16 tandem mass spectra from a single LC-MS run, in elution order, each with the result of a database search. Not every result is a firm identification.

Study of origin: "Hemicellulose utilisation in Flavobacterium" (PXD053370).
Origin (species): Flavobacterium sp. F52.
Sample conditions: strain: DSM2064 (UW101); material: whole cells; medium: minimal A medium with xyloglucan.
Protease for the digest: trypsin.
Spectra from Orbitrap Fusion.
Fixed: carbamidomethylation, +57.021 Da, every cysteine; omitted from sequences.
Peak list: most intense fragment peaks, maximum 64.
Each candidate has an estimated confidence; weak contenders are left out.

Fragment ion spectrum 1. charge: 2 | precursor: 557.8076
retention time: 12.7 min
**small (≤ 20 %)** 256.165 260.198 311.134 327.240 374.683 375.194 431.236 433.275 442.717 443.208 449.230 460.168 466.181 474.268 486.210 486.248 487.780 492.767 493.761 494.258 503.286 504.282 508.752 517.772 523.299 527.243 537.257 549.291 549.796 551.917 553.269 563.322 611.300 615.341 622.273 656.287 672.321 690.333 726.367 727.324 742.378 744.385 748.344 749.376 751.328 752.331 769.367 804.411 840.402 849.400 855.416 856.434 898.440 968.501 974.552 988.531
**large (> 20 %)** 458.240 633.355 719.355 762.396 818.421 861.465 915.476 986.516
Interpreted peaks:
260.198: y2
449.230: y8-H2O++
458.240: y8++
460.168: internal-SENE
486.248: y4-NH3
493.761: y9++
503.286: y4
527.243: internal-PVSEN
549.291: p-NH3++
549.796: p-NH3++ isotope
656.287: internal-PVSENE
719.355: y6
726.367: b7
818.421: y7
855.416: b8
898.440: y8-NH3
915.476: y8
968.501: b9
986.516: y9
Interpretation: KAPVSENELK
Probability correct: 99%
Intensity explained: 42%
Order taken from the database: S5-E6

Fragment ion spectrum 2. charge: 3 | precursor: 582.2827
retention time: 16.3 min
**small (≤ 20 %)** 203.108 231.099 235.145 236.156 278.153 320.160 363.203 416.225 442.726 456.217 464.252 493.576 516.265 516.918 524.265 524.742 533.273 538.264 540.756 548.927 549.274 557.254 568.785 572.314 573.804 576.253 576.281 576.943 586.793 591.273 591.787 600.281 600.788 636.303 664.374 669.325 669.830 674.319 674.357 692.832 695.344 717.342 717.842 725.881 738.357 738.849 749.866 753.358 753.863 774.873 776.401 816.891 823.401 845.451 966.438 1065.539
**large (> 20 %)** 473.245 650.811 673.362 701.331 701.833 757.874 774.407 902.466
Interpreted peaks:
231.099: b2
278.153: y2
464.252: y4
540.756: y9-H2O++
576.281: p-H2O+++
591.273: y10-H2O++
600.281: y10++
650.811: y11++
701.331: y12++
701.833: y12++ isotope
757.874: y13++
Interpretation: TELTTTM(+15.99)TEKESVMK
Probability correct: 90%
Intensity explained: 22%
Order taken from the database: T1-E2, T6-E11, S12-V13, M14-K15
Likely also present: VYGATTVGPGSR, charge 2, m/z 582.80; its peaks: b3 320.160, y4 416.225, y5 473.245, y6 572.314, y7 673.362, y8 774.407, y9 845.451, y10 902.466

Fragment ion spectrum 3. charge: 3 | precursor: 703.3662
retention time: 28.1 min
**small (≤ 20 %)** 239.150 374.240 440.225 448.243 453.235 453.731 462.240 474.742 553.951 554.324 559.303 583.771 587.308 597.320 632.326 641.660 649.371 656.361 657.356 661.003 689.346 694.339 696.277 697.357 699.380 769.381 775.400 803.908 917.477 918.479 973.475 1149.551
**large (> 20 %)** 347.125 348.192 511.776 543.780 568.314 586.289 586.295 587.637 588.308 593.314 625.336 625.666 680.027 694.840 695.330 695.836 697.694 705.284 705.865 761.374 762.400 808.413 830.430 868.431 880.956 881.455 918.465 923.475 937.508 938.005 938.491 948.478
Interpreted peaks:
348.192: b3
374.240: y3
453.235: b8-H2O++
462.240: b8++
511.776: b9++
543.780: y9++
559.303: b10-H2O++
568.314: b10++
586.295: b5
587.637: y15+++
593.314: y10++
625.336: y16+++
625.666: y16+++ isotope
632.326: y5
697.357: p-H2O+++
697.694: p-NH3+++
699.380: b6
769.381: y6
830.430: y14++
880.956: y15++
917.477: b16++
923.475: b8
937.508: y16++
973.475: y8
Interpretation: AYLTHISHVLGFHEEVQK
Probability correct: 99%
Intensity explained: 37%
Order taken from the database: A1-Y2, S7-H8, G11-F12, Q17-K18

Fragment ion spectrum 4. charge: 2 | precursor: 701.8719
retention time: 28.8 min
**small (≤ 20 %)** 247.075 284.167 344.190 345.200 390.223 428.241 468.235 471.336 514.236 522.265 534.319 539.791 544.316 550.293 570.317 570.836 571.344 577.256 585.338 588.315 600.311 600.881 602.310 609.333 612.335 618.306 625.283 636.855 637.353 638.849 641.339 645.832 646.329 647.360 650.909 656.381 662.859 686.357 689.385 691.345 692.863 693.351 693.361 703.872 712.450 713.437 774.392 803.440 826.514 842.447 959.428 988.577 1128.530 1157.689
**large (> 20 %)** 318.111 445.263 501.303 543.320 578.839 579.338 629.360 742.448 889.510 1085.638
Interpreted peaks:
247.075: b2
318.111: b3
445.263: y7++
501.303: y4
514.236: b5
534.319: y9-H2O++
543.320: y9++
570.317: y10-NH3++
578.839: y10++
585.338: internal-PVFLQ
612.335: y5-NH3
629.360: y5
692.863: p-H2O++
693.361: p-NH3++
742.448: y6
774.392: b7
889.510: y7
988.577: y8
1085.638: y9
1128.530: b10
Interpretation: MDAPVFLQPEKK
Probability correct: 99%
Intensity explained: 54%
Order taken from the database: M1-D2, P9-E10

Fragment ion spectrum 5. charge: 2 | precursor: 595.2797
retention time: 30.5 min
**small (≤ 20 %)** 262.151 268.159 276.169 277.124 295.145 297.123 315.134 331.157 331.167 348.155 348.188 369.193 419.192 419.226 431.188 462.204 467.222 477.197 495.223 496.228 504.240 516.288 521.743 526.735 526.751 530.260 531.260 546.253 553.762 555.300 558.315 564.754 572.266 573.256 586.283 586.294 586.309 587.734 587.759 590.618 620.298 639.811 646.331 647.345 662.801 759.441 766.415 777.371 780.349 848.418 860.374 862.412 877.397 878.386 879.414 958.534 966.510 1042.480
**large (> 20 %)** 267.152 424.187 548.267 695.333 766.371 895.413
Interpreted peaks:
267.152: a2
295.145: b2
331.157: y3-NH3
348.155: internal-FEA
348.188: y3
419.192: internal-AFEA
419.226: y4
424.187: b3
477.197: internal-EAFE
495.223: b4
521.743: y9++
530.260: y5-H2O
548.267: y5
586.283: p-H2O++
695.333: y6
766.371: y7
877.397: y8-H2O
878.386: y8-NH3
895.413: y8
1042.480: y9
Interpretation: FFEAFEANSK
Probability correct: 99%
Intensity explained: 66%
Order taken from the database: N8-K10

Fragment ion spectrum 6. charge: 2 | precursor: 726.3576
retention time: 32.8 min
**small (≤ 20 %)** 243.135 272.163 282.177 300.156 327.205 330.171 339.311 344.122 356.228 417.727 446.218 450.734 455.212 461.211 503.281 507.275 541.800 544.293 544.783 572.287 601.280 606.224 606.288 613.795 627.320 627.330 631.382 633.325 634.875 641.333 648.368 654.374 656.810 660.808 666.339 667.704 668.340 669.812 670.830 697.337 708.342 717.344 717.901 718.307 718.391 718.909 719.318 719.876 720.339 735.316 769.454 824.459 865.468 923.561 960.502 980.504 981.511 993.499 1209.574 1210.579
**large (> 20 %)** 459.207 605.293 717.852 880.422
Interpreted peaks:
243.135: b2
459.207: b4
544.293: a5
572.287: b5
605.293: y10++
606.224: internal-PDMFD
660.808: y11-H2O++
668.340: y5
669.812: y11++
717.344: p-H2O++
717.852: p-NH3++
880.422: y7
993.499: y8
1209.574: y10
Interpretation: LETDIPDMFDKK
Probability correct: 90%
Intensity explained: 53%
Order taken from the database: T3-D4, P6-D7, M8-K12

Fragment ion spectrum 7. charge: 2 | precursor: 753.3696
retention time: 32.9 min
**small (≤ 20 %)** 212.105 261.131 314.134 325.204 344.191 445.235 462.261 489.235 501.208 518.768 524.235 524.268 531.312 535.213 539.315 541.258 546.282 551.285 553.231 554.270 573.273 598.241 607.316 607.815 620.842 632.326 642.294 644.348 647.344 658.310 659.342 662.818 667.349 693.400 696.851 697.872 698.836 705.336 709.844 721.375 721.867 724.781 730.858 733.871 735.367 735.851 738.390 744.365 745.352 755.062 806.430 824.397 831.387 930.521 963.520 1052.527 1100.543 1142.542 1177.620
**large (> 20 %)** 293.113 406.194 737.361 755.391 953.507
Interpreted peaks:
293.113: b2
406.194: b3
489.235: b4-CH4SO
553.231: b4
607.316: y10++
607.815: y10++ isotope
721.375: p-CH4SO++
744.365: p-H2O++
953.507: y8
1100.543: y9
Interpretation: YELM(+15.99)PYIYAQAK
Probability correct: 90%
Intensity explained: 35%
Order taken from the database: Y1-E2, P5-K12

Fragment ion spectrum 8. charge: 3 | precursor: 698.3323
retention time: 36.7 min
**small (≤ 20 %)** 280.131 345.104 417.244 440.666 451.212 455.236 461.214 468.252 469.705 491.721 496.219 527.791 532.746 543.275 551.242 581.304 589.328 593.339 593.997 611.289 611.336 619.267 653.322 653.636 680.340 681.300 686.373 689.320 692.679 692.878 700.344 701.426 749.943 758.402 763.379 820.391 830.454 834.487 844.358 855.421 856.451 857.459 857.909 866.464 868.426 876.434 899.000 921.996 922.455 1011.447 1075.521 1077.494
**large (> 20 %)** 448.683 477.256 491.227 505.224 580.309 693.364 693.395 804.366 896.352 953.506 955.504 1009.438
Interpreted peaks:
417.244: y4
448.683: b7++
477.256: y8++
496.219: b8-H2O++
505.224: b8++
580.309: y5
619.267: b10++
693.395: y6
856.451: y7
896.352: b7
953.506: y8
1009.438: b8
Interpretation: ADNM(+15.99)RYELMPYIYAQAK
Probability correct: 90%
Intensity explained: 41%
Order taken from the database: A1-E7, A14-K17

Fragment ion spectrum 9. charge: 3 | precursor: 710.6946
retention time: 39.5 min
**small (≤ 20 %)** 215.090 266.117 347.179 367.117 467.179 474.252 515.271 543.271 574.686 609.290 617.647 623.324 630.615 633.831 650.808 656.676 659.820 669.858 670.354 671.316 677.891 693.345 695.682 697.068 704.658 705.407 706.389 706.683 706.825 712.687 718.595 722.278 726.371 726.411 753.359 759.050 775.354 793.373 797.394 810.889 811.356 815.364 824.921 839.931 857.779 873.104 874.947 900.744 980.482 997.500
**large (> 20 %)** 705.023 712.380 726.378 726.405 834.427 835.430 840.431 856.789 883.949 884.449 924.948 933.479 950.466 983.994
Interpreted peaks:
467.179: internal-YESS
705.023: p-NH3+++
775.354: b7-H2O
793.373: b7
834.427: y7
840.431: y14++
874.947: y15-H2O++
883.949: y15++
933.479: y16++
983.994: y17++
997.500: y8
Interpretation: YTVSNDLINLYESSDLRK
Probability correct: 90%
Intensity explained: 24%
Order taken from the database: N5-L7, I8-L10, E12-K18

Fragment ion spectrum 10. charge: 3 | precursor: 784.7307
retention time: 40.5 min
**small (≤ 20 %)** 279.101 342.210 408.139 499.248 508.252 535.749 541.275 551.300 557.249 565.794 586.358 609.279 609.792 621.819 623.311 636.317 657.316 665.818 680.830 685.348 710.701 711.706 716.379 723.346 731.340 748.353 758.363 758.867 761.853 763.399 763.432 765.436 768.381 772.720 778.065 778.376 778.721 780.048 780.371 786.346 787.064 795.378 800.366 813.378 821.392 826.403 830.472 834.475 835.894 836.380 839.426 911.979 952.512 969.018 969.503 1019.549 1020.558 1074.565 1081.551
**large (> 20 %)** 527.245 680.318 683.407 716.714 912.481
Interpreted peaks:
342.210: y6++
408.139: internal-EYD
541.275: b9++
586.358: y5
636.317: y10++
680.318: b11++
683.407: y6
761.853: b12++
768.381: b6
778.721: p-H2O+++
830.472: y7
839.426: b7
952.512: b8
1081.551: b9
Interpretation: FFRPGYAIEYDYFPPTQLK
Probability correct: 90%
Intensity explained: 33%
Order taken from the database: F1-Y6, Y10-D11, P15-K19
Likely also present: SDPNIGKNPM(+15.99)FLNAAGVFDVVK, charge 3, m/z 783.74; its peaks: b5 527.245, y7 763.432, b8 826.403, y8 834.475, y10 1019.549

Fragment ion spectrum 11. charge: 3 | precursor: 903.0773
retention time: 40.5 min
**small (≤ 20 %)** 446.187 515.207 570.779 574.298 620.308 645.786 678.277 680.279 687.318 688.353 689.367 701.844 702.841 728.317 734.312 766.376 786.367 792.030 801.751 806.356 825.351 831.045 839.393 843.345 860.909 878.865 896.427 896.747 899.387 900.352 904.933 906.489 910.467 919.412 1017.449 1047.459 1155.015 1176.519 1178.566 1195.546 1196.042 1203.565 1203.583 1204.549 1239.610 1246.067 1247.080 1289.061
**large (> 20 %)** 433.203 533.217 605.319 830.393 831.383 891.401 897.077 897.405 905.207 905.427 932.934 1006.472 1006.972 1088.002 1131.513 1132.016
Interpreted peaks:
446.187: b4
515.207: b5-H2O
533.217: b5
605.319: y9++
678.277: b6-H2O
825.351: b7-H2O
831.045: y21+++
843.345: b7
860.909: y14++
897.077: p-H2O+++
897.405: p-NH3+++
932.934: y16++
1006.472: y17++
1006.972: y17++ isotope
1088.002: y18++
1131.513: y19++
1132.016: y19++ isotope
1195.546: y20++
1196.042: y20++ isotope
1246.067: y21++
Interpretation: TDTQSYFGSGSDHDEKYWMALLR
Probability correct: 90%
Intensity explained: 50%
Order taken from the database: T1-D2, G8-S9, G10-D14, E15-R23
Likely also present: DGLIWSHSPFVYQEEDEQIEER, charge 3, m/z 902.75; its peaks: y3 433.203, b8 896.427, y8 1047.459, b11 1239.610

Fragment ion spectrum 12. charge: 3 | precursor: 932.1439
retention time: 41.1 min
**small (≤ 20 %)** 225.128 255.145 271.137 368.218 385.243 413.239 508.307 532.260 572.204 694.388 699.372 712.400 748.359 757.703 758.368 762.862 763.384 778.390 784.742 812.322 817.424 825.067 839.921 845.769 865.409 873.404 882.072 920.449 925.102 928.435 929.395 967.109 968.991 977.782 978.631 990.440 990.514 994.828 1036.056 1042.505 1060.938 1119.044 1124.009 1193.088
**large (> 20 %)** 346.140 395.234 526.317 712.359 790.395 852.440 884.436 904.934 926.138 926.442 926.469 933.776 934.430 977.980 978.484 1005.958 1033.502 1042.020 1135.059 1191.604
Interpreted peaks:
385.243: a4
395.234: b4-H2O
413.239: b4
508.307: b5-H2O
526.317: b5
694.388: b6-H2O
712.359: y12++
712.400: b6
926.138: p-H2O+++
926.469: p-NH3+++
968.991: y17-H2O++
977.980: y17++
978.484: y17++ isotope
1033.502: y18-NH3++
1042.020: y18++
1135.059: y19++
1191.604: y20++
Interpretation: ELGLLWQSETITPANEHFMSHLIK
Probability correct: 60%

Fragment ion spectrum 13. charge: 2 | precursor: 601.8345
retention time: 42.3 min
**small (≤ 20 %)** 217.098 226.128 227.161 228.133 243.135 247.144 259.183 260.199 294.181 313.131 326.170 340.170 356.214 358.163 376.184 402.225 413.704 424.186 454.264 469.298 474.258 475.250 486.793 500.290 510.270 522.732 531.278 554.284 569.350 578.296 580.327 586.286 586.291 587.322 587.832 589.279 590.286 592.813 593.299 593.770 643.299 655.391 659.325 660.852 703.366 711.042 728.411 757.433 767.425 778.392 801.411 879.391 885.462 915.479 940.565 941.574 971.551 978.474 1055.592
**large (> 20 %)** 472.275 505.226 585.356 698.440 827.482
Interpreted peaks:
243.135: internal-LE
326.170: internal-IPD
356.214: internal-LEI
376.184: b3
454.264: y4-H2O
469.298: internal-LEII
472.275: y4
505.226: b4
585.356: y5
698.440: y6
827.482: y7
940.565: y8
941.574: y8 isotope
1055.592: y9
Interpretation: FDLEIIPDIK
Probability correct: 99%
Intensity explained: 55%
Order taken from the database: P7-K10

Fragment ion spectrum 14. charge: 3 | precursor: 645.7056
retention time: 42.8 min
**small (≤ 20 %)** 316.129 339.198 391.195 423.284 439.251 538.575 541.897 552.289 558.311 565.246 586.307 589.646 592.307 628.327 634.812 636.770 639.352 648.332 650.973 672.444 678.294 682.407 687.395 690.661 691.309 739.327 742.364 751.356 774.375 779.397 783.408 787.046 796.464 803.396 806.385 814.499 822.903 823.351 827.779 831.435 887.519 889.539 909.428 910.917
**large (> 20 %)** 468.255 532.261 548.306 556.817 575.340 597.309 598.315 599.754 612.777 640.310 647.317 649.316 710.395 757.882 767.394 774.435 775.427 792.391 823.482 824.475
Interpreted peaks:
548.306: y10-NH3++
556.817: y10++
597.309: b6
687.395: y6
710.395: b7
774.435: y7
823.482: b8
887.519: y8
Interpretation: AHLGFAIIPQLSILNEAK
Probability correct: 90%
Intensity explained: 25%
Order taken from the database: A1-A6, P9-Q10, I13-K18

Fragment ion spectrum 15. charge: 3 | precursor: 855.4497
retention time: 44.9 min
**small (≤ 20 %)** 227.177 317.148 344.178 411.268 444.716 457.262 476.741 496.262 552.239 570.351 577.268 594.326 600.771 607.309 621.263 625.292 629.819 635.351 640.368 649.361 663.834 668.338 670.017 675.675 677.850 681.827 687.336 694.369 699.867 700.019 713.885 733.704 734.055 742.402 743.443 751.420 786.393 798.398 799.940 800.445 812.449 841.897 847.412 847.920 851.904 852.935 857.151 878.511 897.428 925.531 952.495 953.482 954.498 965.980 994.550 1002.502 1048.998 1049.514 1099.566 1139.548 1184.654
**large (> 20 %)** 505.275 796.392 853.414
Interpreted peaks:
344.178: b3
457.262: b4
476.741: y9++
505.275: y4
570.351: b5
625.292: y12-H2O++
668.338: y5
681.827: y13-H2O++
796.392: y7
812.449: b7
853.414: y8
925.531: b8
952.495: y9
994.550: b9-H2O
1184.654: b11
Interpretation: LTELLQNLSATLEGEVGGAYTTQR
Probability correct: 90%
Intensity explained: 40%
Order taken from the database: L1-E3, Q6-N7, S9-T11, L12-E15, G18-A19, T21-R24

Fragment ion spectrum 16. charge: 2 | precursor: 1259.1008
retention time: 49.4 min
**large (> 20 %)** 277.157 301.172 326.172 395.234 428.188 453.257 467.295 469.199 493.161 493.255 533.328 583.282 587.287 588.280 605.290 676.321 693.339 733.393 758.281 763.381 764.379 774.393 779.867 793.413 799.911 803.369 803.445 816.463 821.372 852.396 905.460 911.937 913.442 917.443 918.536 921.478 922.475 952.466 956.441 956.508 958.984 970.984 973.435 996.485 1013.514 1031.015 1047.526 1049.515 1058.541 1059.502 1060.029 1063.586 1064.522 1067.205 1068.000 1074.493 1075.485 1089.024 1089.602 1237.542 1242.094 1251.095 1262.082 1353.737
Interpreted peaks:
583.282: y5
587.287: b5-H2O
605.290: b5
821.372: b7-H2O
913.442: y16++
952.466: b8
973.435: y9
1013.514: y18++
1074.493: y10
1237.542: y11
Interpretation: ENFTISFINTIYTMTSASSSFR
Probability correct: 90%
Intensity explained: 21%
Order taken from the database: E1-T4, F7-I8, N9-I11, M14-A17, S18-R22